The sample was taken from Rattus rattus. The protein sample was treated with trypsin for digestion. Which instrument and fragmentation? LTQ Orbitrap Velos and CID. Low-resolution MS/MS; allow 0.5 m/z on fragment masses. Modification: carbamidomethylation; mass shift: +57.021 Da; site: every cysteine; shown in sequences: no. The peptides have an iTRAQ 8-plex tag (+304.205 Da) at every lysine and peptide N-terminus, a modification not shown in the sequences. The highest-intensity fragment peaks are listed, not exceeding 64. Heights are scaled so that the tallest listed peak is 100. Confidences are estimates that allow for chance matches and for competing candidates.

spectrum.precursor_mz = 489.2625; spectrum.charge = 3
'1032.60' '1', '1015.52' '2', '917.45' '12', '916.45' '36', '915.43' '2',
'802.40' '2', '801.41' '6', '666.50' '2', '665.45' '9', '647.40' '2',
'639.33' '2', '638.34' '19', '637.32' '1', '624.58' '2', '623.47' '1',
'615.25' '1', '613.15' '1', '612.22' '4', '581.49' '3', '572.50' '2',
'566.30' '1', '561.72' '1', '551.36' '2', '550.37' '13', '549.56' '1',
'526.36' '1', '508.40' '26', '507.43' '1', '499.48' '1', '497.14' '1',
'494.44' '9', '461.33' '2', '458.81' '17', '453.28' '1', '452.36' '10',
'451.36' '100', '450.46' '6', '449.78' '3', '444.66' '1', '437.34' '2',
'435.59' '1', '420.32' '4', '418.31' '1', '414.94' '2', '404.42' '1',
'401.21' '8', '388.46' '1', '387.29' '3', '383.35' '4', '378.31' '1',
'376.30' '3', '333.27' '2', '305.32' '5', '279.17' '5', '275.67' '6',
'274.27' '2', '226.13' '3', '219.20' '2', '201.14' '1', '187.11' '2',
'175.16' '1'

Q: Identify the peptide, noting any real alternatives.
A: MDDSYVK
Match confidence: 0.85
Other possibilities: anything else (prob. 0.15)

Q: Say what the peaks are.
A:
mz,ion
451.36,y1
226.13,y1^2
550.37,y2
275.67,y2^2
401.21,y4^2
915.43,y5
916.45,b5
508.40,b6^2
638.34,a3
452.36,y1 M+1
917.45,b5 M+1